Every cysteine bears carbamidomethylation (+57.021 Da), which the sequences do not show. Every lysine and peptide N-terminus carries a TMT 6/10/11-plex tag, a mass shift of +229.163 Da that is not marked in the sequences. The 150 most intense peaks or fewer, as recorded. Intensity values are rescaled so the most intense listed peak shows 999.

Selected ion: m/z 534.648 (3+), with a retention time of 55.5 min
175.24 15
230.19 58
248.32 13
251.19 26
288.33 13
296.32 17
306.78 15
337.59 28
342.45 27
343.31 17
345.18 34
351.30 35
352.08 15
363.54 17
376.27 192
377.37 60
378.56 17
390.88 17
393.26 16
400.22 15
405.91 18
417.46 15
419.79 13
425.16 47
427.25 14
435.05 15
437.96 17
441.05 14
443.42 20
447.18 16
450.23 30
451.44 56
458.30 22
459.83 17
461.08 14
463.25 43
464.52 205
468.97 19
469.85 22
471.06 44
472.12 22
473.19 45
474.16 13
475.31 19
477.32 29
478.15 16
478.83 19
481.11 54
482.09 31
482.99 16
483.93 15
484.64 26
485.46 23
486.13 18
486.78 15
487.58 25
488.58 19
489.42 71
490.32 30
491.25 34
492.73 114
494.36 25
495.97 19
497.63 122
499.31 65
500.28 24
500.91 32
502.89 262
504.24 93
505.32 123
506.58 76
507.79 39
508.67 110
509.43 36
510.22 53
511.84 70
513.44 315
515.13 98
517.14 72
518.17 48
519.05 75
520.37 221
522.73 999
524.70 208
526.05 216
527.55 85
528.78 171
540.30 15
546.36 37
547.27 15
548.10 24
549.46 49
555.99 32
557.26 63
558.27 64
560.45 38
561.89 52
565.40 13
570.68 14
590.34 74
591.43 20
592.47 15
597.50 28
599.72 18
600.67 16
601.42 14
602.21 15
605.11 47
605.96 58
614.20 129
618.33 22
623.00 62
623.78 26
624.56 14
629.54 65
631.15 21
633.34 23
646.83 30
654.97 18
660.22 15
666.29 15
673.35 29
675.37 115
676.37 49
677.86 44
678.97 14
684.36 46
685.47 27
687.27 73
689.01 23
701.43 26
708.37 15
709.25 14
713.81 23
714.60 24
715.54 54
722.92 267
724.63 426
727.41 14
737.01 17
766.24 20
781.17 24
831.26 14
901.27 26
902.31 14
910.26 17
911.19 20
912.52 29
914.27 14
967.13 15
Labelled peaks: y1 (376.27); y2 (505.32); y3 (618.33); y4 (675.37); b1 (345.18); b4 (701.43); b6^2 (464.52); b7^2 (492.73); b9^2 or b3 (614.20); p-H2O^3 (528.78); y1 isotope (377.37); y4 isotope (676.37)
Call: DRISPEGLEK
Est. probability: 0.99
Calculated monoisotopic mass: 1600.9190 Da
Matched intensity: 15%
Backbone bonds with an ion: 6 of 9
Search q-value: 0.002

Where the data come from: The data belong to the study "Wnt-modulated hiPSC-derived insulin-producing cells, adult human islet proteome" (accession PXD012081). organism=Homo sapiens. The proteins were cleaved with trypsin. Setup: Orbitrap Fusion, CID. Low-resolution MS/MS; allow 0.5 m/z on fragment masses.